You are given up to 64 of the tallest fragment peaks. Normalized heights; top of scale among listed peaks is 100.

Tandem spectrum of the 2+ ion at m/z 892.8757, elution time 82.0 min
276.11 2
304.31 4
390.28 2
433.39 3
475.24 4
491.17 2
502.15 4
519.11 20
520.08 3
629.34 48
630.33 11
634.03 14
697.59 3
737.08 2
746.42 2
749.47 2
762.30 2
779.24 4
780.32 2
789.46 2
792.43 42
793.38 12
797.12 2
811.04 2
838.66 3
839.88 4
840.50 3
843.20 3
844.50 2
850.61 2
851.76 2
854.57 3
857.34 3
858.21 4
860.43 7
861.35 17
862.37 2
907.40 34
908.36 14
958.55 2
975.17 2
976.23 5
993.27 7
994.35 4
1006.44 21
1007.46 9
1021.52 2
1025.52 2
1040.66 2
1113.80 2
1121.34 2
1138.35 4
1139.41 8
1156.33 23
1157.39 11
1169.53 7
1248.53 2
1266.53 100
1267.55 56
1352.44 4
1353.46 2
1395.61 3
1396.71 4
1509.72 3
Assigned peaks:
629.34: y_5
792.43: y_6
907.40: y_7
1006.44: y_8
1169.53: y_9
1266.53: y_10
634.03: y_10^2
1395.61: y_11
1509.72: y_12
276.11: b_2
519.11: b_4
779.24: b_6
993.27: b_8
1156.33: b_9
1352.44: b_11
1248.53: y_10-H2O
502.15: b_4-NH3
762.30: b_6-NH3
860.43: b_7-H2O
861.35: b_7-NH3
976.23: b_8-NH3
1138.35: b_9-H2O
1139.41: b_9-NH3
491.17: a_4
520.08: b_4 M+1
630.33: y_5 M+1
780.32: b_6 M+1
793.38: y_6 M+1
862.37: b_7-NH3 M+1
908.36: y_7 M+1
994.35: b_8 M+1
1007.46: y_8 M+1
1157.39: b_9 M+1
1267.55: y_10 M+1
1353.46: b_11 M+1
Best candidate: DC(+57.02)NEPYVDYPVEER, probability 0.99
Modifications: carbamidomethylation on C2 | Precursor error: +0.5 ppm | Explained intensity: 87% | Cleavages seen: 9 of 13 | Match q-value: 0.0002 | Organism: Drosophila melanogaster | Measured neutral mass: 1783.737 Da | Residues the ladder does not order: D1-C2, P10-V11, E12-R14

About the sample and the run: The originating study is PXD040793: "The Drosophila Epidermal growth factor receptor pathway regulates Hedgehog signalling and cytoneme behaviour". The sample derives from Drosophila melanogaster. Recorded for this sample: material: whole larvae; genotype: act-Gal4, Gal80ts > UAS-Ihog-RFP; treatment: RFP-Trap pull-down of Ihog-RFP; time: 18 h transgene expression; extract: RFP-Trap immunoprecipitate. Cleavage enzyme: trypsin. The mass spectrometer used was LTQ Orbitrap Velos, with CID as the fragmentation method. Fragment tolerance: 0.5 m/z.